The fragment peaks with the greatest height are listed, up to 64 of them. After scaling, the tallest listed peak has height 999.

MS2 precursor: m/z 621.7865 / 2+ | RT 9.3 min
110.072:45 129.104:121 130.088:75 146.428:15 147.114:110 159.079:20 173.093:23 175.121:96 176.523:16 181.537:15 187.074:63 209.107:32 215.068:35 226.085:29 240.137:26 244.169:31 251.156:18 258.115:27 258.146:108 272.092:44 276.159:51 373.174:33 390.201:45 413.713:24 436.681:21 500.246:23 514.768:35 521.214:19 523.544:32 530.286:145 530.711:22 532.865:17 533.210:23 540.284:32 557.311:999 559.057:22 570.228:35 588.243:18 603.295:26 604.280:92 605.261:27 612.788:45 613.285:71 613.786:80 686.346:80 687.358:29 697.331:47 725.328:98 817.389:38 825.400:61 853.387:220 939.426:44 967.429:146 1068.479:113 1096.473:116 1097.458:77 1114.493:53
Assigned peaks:
129.10 → y1-H2O
130.09 → y1-NH3
147.11 → y1
187.07 → a2
215.07 → b2
258.15 → y2-H2O
272.09 → b3
276.16 → y2
373.17 → y3-NH3
390.20 → y3
500.25 → y4-H2O
514.77 → y9(2+)
612.79 → precursor-H2O(2+)
613.29 → precursor-NH3(2+)
613.79 → precursor-NH3(2+)+i
686.35 → y6
697.33 → a7
725.33 → b7
853.39 → b8
967.43 → b9
1068.48 → a10
1096.47 → b10
Match: [+27.9949]-GEGERPAQNEK (confidence 85%)
Mods: formylation on the N-terminus | Calculated mass: 1241.5636 Da | Precursor error: -4.2 ppm | Intensity explained: 44% | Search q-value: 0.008 | Protein match: Heterogeneous nuclear ribonucleoprotein M (HNRNPM, P52272) | Species: Homo sapiens

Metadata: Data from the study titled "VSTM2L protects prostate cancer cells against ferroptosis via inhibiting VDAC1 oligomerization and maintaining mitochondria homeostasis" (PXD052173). Organism of origin: Homo sapiens. Sample details: strain: LNCaP; material: cells; health: prostate cancer; genotype: overexpression of 3xFlag-VSTM2L; treatment: anti-Flag pull-down of VSTM2L; extract: anti-Flag immunoprecipitate, gel bands. Proteolytic enzyme: trypsin. The measurements used Q Exactive HF as the mass spectrometer and HCD for fragmentation.